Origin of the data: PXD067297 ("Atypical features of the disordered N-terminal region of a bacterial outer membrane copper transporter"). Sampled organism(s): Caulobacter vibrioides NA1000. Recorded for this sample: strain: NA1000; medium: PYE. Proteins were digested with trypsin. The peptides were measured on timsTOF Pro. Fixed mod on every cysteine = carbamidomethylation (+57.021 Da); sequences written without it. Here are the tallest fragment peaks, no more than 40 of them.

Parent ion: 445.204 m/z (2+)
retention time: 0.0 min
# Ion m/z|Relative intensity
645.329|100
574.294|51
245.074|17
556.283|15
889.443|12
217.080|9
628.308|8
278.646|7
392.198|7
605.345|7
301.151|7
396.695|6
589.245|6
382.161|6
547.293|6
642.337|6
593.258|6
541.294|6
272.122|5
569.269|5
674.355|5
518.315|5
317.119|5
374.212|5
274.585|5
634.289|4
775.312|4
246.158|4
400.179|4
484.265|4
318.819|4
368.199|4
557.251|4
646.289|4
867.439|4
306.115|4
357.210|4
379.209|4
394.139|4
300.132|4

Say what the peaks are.
645.33 = y6+; 574.29 = y5+; 245.07 = b2+; 556.28 = y5-H2O+; 217.08 = a2+; 628.31 = y6-NH3+; 278.65 = y5-H2O++; 272.12 = AEA internal; 374.21 = y3+; 246.16 = y2+; 400.18 = AEAQ internal

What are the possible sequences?
#1 DEAEAQAR, 0.95

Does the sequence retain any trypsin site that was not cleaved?
It has none.